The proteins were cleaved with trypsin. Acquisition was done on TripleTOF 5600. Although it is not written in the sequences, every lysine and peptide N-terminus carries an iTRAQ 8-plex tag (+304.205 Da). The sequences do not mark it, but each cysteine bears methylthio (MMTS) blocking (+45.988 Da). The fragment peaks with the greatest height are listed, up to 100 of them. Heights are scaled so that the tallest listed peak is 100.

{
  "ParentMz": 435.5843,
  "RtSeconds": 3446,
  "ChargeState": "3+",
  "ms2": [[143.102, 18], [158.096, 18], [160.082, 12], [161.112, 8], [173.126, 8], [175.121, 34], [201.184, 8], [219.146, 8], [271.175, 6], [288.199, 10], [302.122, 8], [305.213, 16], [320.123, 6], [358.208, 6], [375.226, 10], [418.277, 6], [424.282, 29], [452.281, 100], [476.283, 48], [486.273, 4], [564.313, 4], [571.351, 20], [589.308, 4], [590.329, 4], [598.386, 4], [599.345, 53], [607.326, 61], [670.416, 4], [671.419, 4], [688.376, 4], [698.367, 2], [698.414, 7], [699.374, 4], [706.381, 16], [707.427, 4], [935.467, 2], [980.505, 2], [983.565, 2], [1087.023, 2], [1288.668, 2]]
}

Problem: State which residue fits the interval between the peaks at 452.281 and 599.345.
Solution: The residue matching the gap of 147.064 is phenylalanine (F), residue mass 147.068.

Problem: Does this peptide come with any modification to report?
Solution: No modifications to list.

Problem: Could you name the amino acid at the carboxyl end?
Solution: Arginine, R.

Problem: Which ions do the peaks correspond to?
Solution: 175.121 y1 +R | 288.199 y2 +L | 476.283 y4 +TS | 607.326 y5 +M | 706.381 y6 +V | 452.281 b1 +F | 599.345 b2 +F | 698.414 b3 +V | 271.175 y2-NH3 | 358.208 y3-NH3 | 589.308 y5-H2O | 688.376 y6-H2O | 424.282 a1 | 571.351 a2 | 670.416 a3 | 305.213 cleaved tag

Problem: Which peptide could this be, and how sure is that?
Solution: FFVMTSLR
Reliability: 0.99